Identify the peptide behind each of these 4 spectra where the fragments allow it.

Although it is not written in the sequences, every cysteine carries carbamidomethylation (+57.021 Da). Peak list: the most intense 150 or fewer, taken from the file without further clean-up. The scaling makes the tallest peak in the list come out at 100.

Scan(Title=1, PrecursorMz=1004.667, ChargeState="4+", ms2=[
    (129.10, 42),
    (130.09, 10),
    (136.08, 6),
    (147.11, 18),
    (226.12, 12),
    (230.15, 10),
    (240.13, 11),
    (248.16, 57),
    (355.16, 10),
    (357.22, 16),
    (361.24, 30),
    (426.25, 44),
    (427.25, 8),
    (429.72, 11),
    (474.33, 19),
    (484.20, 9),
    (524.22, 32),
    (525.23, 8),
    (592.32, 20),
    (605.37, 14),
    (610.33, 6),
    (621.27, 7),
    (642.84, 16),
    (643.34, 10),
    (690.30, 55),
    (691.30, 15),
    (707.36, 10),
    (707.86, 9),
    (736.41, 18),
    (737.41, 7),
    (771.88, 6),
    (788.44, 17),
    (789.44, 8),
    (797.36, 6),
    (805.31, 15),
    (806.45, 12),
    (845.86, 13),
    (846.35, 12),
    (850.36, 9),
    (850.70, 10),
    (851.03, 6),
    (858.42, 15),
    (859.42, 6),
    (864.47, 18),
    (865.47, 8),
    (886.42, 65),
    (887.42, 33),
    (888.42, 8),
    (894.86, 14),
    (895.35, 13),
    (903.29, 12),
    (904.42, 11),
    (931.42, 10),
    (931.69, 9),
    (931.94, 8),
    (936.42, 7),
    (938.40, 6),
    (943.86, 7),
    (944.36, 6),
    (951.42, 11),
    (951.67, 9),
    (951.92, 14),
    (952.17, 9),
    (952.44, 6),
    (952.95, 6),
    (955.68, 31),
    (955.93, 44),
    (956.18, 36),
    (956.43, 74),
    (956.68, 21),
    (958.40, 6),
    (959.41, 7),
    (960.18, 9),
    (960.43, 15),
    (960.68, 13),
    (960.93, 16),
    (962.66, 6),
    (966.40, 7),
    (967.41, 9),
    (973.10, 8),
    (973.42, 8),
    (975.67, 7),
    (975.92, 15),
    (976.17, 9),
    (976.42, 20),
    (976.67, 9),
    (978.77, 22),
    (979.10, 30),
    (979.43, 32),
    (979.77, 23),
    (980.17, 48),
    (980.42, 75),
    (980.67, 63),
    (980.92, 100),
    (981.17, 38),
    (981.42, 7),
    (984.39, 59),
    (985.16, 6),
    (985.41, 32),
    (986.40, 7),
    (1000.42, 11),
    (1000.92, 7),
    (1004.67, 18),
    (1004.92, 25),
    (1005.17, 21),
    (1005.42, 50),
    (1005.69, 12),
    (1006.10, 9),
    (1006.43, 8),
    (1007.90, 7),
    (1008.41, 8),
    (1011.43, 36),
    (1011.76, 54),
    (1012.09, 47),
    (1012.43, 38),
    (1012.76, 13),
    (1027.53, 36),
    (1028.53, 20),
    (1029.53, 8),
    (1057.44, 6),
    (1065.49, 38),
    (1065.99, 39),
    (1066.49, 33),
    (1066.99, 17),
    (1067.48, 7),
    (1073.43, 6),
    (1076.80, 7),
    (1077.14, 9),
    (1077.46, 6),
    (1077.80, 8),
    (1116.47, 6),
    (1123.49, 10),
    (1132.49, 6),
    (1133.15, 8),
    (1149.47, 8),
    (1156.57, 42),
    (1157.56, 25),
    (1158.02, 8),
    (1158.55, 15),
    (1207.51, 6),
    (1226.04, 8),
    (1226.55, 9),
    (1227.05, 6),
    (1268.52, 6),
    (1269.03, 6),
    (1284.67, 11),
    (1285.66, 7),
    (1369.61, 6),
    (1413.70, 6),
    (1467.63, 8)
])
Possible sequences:
* VTRS(ph)PS(ph)PVPQEEHS(ph)DPEMTEEEKEYQMMLLTK	98%
Calculated monoisotopic mass: 4014.6417 Da | Order not shown by the fragments: V1-R3, P5-S6, P7-V8, P9-E12, H13-D15, P16-E20
Matched peaks:
129.10	y1-H2O
130.09	y1-NH3
136.08	imm Y
147.11	y1
226.12	internal PQ
230.15	y2-H2O
248.16	y2
355.16	internal PQE
357.22	b3
361.24	y3
426.25	b4-H3PO4
427.25	b4-H3PO4 M+1
474.33	y4
484.20	internal PQEE
524.22	b4
525.23	b4 M+1
605.37	y5
621.27	internal PQEEH
642.84	y10²⁺
643.34	y10²⁺ M+1
690.30	b6-H3PO4
691.30	b6-H3PO4 M+1
707.36	y11²⁺
707.86	y11²⁺ M+1
736.41	y6
737.41	y6 M+1
771.88	y12²⁺
850.36	y20³⁺
850.70	y20³⁺ M+1
851.03	y20³⁺ M+2
864.47	y7
865.47	y7 M+1
886.42	b8-H3PO4
887.42	b8-H3PO4 M+1
888.42	b8-H3PO4 M+2
894.86	b15-H3PO4²⁺
895.35	b15-H3PO4²⁺ M+1
980.17	precursor-H3PO4⁴⁺
980.42	precursor-H3PO4⁴⁺ M+1
980.67	precursor-H3PO4⁴⁺ M+2
980.92	precursor-H3PO4⁴⁺ M+3
984.39	b8
985.41	b8 M+1
986.40	b8 M+2
1000.42	precursor-NH3⁴⁺
1004.67	precursor⁴⁺
1004.92	precursor⁴⁺ M+1
1005.17	precursor⁴⁺ M+2
1005.42	precursor⁴⁺ M+3
1007.90	b17-H3PO4²⁺
1008.41	b17-H3PO4²⁺ M+1
1011.43	y24³⁺
1011.76	y24³⁺ M+1
1012.09	y24³⁺ M+2
1012.43	y24³⁺ M+3
1027.53	y8
1028.53	y8 M+1
1029.53	y8 M+2
1065.49	y17²⁺
1065.99	y17²⁺ M+1
1066.49	y17²⁺ M+2
1066.99	y17²⁺ M+3
1076.80	y26³⁺
1077.14	y26³⁺ M+1
1077.46	y26³⁺ M+2
1077.80	y26³⁺ M+3
1156.57	y9
1157.56	y9 M+1
1158.55	y9 M+2
1226.04	y20-H3PO4²⁺
1226.55	y20-H3PO4²⁺ M+1
1227.05	y20-H3PO4²⁺ M+2
1284.67	y10
1285.66	y10 M+1
1369.61	b12-H3PO4
1413.70	y11

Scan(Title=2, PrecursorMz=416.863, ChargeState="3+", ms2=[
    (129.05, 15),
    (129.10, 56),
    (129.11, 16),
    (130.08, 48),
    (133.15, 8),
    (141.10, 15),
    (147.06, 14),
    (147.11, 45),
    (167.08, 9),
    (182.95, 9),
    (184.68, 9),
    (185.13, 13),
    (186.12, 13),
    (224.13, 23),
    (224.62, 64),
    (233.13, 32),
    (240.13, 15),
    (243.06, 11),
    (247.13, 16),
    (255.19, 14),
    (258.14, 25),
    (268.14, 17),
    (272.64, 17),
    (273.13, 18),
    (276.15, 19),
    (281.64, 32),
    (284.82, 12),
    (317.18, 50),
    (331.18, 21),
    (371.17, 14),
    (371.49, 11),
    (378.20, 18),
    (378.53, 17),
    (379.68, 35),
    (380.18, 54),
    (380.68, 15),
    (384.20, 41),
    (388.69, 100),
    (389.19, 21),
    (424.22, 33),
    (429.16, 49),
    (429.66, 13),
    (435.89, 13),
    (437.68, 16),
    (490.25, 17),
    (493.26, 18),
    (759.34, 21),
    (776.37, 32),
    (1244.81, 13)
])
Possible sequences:
* QRAHS(ph)VDVEK	99%
Calculated monoisotopic mass: 1247.5660 Da | Order not shown by the fragments: Q1-H4, S5-V6
Matched peaks:
129.10	y1-H2O
129.11	imm R
130.08	y1-NH3
147.11	y1
247.13	b4²⁺
258.14	y2-H2O
268.14	b2-NH3
276.15	y2
281.64	b5-H3PO4²⁺
331.18	b6-H3PO4²⁺
384.20	precursor-H3PO4³⁺
388.69	b7-H3PO4²⁺
389.19	b7-H3PO4²⁺ M+1
429.16	b7-NH3²⁺
429.66	b7-NH3²⁺ M+1
437.68	b7²⁺
490.25	y4
493.26	b4
776.37	b7-H3PO4

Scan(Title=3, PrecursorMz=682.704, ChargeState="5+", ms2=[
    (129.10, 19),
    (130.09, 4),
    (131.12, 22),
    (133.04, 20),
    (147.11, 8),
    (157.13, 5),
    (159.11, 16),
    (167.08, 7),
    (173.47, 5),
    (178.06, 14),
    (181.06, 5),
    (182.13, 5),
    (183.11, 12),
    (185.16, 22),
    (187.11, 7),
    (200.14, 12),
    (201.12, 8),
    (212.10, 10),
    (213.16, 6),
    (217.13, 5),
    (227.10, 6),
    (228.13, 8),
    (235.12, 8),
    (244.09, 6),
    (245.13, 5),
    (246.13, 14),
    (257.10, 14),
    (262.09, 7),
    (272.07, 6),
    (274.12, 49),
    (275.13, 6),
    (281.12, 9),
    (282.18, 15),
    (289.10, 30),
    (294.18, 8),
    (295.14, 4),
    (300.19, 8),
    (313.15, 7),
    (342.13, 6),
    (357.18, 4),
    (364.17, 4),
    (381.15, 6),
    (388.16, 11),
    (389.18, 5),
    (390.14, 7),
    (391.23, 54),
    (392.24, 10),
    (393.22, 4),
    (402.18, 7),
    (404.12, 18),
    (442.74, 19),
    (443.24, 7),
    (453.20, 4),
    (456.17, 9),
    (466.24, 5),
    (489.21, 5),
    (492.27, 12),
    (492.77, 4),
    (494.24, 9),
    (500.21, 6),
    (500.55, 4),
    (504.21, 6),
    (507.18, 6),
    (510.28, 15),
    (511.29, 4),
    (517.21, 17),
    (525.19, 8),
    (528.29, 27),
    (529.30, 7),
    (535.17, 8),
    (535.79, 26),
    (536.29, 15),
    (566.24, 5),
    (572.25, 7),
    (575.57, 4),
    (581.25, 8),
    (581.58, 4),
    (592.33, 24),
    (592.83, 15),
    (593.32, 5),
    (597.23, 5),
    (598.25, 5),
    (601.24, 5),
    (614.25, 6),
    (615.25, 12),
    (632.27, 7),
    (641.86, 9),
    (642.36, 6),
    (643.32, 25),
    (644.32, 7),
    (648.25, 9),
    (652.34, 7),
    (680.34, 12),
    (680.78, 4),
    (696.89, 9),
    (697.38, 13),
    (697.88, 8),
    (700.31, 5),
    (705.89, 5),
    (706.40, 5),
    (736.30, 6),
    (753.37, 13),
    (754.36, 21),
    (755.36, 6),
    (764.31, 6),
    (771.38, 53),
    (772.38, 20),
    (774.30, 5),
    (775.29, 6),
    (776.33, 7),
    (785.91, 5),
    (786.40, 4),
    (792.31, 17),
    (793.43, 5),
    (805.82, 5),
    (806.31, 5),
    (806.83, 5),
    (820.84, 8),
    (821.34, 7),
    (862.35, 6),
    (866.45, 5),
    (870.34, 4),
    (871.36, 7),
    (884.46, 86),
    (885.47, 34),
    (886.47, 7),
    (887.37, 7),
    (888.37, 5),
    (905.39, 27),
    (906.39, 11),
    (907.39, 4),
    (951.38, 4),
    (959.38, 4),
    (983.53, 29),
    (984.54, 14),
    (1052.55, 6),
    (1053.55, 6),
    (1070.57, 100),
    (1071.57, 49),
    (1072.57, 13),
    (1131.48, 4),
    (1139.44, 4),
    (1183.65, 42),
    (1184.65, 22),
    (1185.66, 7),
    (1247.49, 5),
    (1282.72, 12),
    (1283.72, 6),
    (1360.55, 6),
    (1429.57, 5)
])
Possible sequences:
* ICQDMKEPEDNS(ph)PNTCQVISVIQDHPFK	95%
Calculated monoisotopic mass: 3408.4826 Da | Order not shown by the fragments: I1-C2, K6-E7, P8-E9, D10-N11, S12-T15
Matched peaks:
129.10	y1-H2O
130.09	y1-NH3
133.04	imm C(cam)
147.11	y1
159.11	internal SV-CO
183.11	internal IS-H2O
185.16	internal VI-CO
187.11	internal SV
200.14	internal QV-CO
201.12	internal IS
212.10	internal PN
213.16	internal VI
217.13	internal PF-CO
227.10	internal EP
228.13	internal QV
235.12	internal HP
244.09	internal QD
245.13	internal PF
246.13	a2
262.09	internal TC
274.12	b2
275.13	b2 M+1
282.18	internal VIS-H2O
289.10	internal CQ
294.18	y2
295.14	internal PNT-H2O
300.19	internal VIS
313.15	internal PNT
342.13	internal PED
357.18	internal IQD
381.15	internal QDH
388.16	internal CQV
389.18	internal MKE
390.14	internal TCQ
391.23	y3
392.24	y3 M+1
402.18	b3
404.12	internal CQD
442.74	y7²⁺
443.24	y7²⁺ M+1
453.20	b7²⁺
456.17	internal PEDN
489.21	a4
492.27	y8²⁺
492.77	y8²⁺ M+1
494.24	internal IQDH
504.21	internal DMKE
510.28	y4-H2O
511.29	y4-H2O M+1
517.21	b4
528.29	y4
529.30	y4 M+1
535.17	internal CQDM
535.79	y9²⁺
536.29	y9²⁺ M+1
592.33	y10²⁺
592.83	y10²⁺ M+1
601.24	internal PNTCQ
615.25	b10-NH3²⁺
641.86	y11²⁺
642.36	y11²⁺ M+1
643.32	y5
644.32	y5 M+1
648.25	b5
680.78	b11²⁺
696.89	y12-H2O²⁺
697.38	y12-NH3²⁺
697.88	y12-NH3²⁺ M+1
700.31	internal PNTCQV
705.89	y12²⁺
706.40	y12²⁺ M+1
753.37	y6-H2O
754.36	y6-NH3
755.36	y6-NH3 M+1
771.38	y6
772.38	y6 M+1
785.91	y13²⁺
786.40	y13²⁺ M+1
820.84	b14-H3PO4²⁺
821.34	b14-H3PO4²⁺ M+1
866.45	y7-H2O
871.36	b15-H3PO4²⁺
884.46	y7
885.47	y7 M+1
886.47	y7 M+2
887.37	b7-H2O
888.37	b7-H2O M+1
905.39	b7
906.39	b7 M+1
907.39	b7 M+2
951.38	b16-H3PO4²⁺
983.53	y8
984.54	y8 M+1
1052.55	y9-H2O
1053.55	y9-H2O M+1
1070.57	y9
1071.57	y9 M+1
1072.57	y9 M+2
1131.48	b9
1183.65	y10
1184.65	y10 M+1
1185.66	y10 M+2
1282.72	y11
1283.72	y11 M+1
1360.55	b11
1429.57	b12-H3PO4

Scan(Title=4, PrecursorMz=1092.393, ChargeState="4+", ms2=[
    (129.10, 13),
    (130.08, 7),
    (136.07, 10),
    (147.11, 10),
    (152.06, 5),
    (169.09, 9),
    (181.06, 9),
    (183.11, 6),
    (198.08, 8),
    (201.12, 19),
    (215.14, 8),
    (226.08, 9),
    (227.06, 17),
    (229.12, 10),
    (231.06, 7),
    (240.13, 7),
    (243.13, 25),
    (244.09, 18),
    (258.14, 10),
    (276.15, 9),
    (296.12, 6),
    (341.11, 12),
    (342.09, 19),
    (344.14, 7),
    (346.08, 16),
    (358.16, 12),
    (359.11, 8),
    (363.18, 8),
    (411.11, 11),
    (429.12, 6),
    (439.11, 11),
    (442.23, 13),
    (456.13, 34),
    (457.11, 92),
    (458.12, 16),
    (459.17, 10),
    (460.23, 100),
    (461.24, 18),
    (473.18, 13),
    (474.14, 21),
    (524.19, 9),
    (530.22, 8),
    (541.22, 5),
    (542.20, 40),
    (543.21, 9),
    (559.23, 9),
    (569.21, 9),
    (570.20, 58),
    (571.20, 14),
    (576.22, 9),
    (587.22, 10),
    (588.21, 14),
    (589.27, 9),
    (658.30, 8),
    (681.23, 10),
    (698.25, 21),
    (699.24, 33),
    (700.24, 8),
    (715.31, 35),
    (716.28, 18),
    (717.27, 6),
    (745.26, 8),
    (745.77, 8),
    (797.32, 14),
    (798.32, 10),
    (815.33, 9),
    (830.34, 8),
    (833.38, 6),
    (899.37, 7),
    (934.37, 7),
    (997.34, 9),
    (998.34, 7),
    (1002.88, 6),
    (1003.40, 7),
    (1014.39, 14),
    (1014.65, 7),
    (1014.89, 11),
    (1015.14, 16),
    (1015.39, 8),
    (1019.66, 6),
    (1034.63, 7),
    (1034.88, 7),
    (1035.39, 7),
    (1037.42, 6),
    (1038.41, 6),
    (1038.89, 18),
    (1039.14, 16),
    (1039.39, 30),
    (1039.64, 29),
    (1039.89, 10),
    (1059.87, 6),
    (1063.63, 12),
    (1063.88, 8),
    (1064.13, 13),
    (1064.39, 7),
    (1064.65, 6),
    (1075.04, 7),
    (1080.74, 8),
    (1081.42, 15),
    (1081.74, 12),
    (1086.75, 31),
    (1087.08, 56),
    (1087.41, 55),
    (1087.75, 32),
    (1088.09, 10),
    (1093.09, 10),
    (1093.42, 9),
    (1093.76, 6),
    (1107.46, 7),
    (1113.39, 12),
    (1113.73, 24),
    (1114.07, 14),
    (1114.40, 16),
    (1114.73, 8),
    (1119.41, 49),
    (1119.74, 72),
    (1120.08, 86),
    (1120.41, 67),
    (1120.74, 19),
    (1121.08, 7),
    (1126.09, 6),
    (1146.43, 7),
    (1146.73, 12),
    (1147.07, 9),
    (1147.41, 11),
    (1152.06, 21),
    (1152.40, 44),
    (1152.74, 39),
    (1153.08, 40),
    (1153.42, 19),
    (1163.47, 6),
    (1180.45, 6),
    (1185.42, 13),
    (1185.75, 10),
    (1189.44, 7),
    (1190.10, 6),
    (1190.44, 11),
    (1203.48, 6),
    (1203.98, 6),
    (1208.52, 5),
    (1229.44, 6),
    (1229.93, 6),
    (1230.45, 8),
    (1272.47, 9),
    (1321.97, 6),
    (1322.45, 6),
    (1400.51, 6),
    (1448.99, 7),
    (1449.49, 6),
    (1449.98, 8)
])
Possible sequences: not identified

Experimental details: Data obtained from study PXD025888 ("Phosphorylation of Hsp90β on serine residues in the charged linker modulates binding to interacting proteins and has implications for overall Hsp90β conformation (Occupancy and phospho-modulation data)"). Material from Homo sapiens was analysed. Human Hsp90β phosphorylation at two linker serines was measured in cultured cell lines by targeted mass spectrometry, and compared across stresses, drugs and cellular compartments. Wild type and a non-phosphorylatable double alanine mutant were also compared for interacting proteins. Run on Orbitrap Fusion.